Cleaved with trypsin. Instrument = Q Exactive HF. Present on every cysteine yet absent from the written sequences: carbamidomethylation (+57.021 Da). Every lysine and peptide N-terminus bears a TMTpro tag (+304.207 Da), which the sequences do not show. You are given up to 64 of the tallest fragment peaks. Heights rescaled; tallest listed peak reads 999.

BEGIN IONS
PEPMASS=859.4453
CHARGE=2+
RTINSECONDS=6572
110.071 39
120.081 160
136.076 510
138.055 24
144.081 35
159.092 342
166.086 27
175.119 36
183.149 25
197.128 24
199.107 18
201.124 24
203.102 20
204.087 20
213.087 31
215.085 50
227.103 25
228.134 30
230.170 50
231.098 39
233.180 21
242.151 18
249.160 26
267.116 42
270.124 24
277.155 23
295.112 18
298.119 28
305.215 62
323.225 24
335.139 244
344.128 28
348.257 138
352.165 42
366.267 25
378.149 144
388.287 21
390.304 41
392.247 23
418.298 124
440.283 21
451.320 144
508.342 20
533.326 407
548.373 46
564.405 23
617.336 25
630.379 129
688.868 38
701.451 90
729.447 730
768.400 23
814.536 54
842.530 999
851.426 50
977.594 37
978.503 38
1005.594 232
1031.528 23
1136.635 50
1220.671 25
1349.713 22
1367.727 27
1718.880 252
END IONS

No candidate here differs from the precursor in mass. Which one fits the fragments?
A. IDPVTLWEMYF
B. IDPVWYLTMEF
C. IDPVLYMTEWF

IDPVLYMTEWF (C). Matched b and y ion counts: 5 for A, 5 for B and 9 for C.

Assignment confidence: very high, 99%
Ions assigned: 120.081 is immonium F, 136.076 is immonium Y, 159.092 is immonium W, 166.086 is y1, 197.128 is PV internal, 203.102 is TE-CO internal, 213.087 is DP internal, 231.098 is TE internal, 249.160 is LY-CO internal, 267.116 is YM-CO internal, 277.155 is LY internal, 295.112 is YM internal, 305.215 is intact tag, 352.165 is y2, 390.304 is a1, 418.298 is b1, 533.326 is b2, 630.379 is b3, 701.451 is a4, 729.447 is b4, 814.536 is a5, 842.530 is b5, 977.594 is a6, 1005.594 is b6, 1136.635 is b7